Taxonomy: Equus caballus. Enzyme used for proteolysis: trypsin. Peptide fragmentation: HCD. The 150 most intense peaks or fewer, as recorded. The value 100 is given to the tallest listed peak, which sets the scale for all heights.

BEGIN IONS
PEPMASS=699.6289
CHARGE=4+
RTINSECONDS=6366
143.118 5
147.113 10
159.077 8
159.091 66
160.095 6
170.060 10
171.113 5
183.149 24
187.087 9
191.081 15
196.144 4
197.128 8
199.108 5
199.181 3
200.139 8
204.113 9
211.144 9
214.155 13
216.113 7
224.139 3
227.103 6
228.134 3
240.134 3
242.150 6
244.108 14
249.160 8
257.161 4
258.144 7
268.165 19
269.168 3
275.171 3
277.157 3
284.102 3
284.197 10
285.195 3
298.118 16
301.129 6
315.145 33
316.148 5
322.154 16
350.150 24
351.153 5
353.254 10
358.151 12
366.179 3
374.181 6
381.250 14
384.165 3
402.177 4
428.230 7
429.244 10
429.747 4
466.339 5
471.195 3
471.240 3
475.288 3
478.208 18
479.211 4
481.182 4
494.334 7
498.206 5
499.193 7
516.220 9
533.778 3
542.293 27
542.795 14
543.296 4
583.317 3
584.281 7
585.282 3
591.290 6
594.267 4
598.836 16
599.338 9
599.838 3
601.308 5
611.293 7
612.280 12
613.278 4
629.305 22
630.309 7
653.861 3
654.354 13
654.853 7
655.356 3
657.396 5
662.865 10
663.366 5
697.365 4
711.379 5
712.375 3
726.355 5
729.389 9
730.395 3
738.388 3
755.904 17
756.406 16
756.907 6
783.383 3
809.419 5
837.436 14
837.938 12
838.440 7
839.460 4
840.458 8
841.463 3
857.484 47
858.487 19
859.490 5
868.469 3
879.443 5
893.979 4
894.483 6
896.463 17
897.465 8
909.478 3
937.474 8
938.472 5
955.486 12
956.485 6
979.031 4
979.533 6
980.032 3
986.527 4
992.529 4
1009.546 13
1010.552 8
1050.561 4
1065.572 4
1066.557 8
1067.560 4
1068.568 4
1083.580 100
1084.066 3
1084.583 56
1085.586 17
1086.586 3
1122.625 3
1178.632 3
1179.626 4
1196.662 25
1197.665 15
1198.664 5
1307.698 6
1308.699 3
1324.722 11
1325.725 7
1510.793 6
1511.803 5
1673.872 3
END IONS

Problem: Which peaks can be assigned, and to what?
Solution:
- internal IG-CO, 143.118
- y1+, 147.113
- b2+, 159.077
- Imm-W, 159.091
- Imm-W 13C, 160.095
- internal IG, 171.113
- internal IP-CO, 183.149
- internal PE-CO, 199.108
- internal NI-CO, 200.139
- internal IP, 211.144
- internal QL-CO, 214.155
- internal GW-CO, 216.113
- internal PE, 227.103
- internal NI, 228.134
- internal QL, 242.150
- internal GW, 244.108
- internal LY-CO, 249.160
- y2-H2O+, 257.161
- y2-NH3+, 258.144
- internal PIG, 268.165
- internal PIG 13C, 269.168
- y2+, 275.171
- internal LY, 277.157
- internal IGL, 284.197
- internal WN, 301.129
- internal WQ, 315.145
- internal WQ 13C, 316.148
- internal YW-CO, 322.154
- internal YW, 350.150
- internal YW 13C, 351.153
- internal GWN, 358.151
- a4+, 374.181
- internal IPIG, 381.250
- b4-H2O+, 384.165
- b4+, 402.177
- internal WQL, 428.230
- y7++, 429.244
- y7++ 13C, 429.747
- y4+, 475.288
- internal YWQ, 478.208
- internal YWQ 13C, 479.211
- internal PIGLL, 494.334
- b5-H2O+, 498.206
- b5-NH3+, 499.193
- b5+, 516.220
- y9-NH3++, 533.778
- y9++, 542.293
- y9++ 13C, 542.795
- y9++ 13C2, 543.296
- internal PRESL, 583.317
- internal LYWQ, 591.290
- y10++, 598.836
- y10++ 13C, 599.338
- y10++ 13C2, 599.838
- a6+, 601.308
- b6-H2O+, 611.293
- b6-NH3+, 612.280
- b6+, 629.305
- b6+ 13C, 630.309
- y11-H2O++, 653.861
- y11-NH3++, 654.354
- y11-NH3++ 13C, 654.853
- y11-NH3++ 13C2, 655.356
- internal PIGLLY, 657.396
- y11++, 662.865
- y11++ 13C, 663.366
- internal PRESLQ, 711.379
- b7+, 726.355
- y12++, 755.904
- y12++ 13C, 756.406
- y12++ 13C2, 756.907
- y13++, 837.436
- y13++ 13C, 837.938
- y13++ 13C2, 838.440
- y7-NH3+, 840.458
- y7-NH3+ 13C, 841.463
- y7+, 857.484
- y7+ 13C, 858.487
- y7+ 13C2, 859.490
- a9+, 868.469
- b9-NH3+, 879.443
- y14++, 893.979
- y14++ 13C, 894.483
- b9+, 896.463
- b9+ 13C, 897.465
- y16++, 979.031
- y16++ 13C, 979.533
- y16++ 13C2, 980.032
- y8+, 986.527
- b10-NH3+, 992.529
- b10+, 1009.546
- b10+ 13C, 1010.552
- y9-H2O+, 1065.572
- y9-NH3+, 1066.557
- y9-NH3+ 13C, 1067.560
- y9-NH3+ 13C2, 1068.568
- y9+, 1083.580
- y9+ 13C, 1084.583
- y9+ 13C2, 1085.586
- y9+ 13C3, 1086.586
- b11+, 1122.625
- y10-NH3+, 1179.626
- y10+, 1196.662
- y10+ 13C, 1197.665
- y10+ 13C2, 1198.664
- y11-NH3+, 1307.698
- y11-NH3+ 13C, 1308.699
- y11+, 1324.722
- y11+ 13C, 1325.725
- y12+, 1510.793
- y12+ 13C, 1511.803
- y13+, 1673.872

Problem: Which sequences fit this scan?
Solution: SAGWNIPIGLLYWQLPEPRESLQK
Certainty: near certain

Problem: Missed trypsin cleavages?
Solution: 1 skipped, after R19.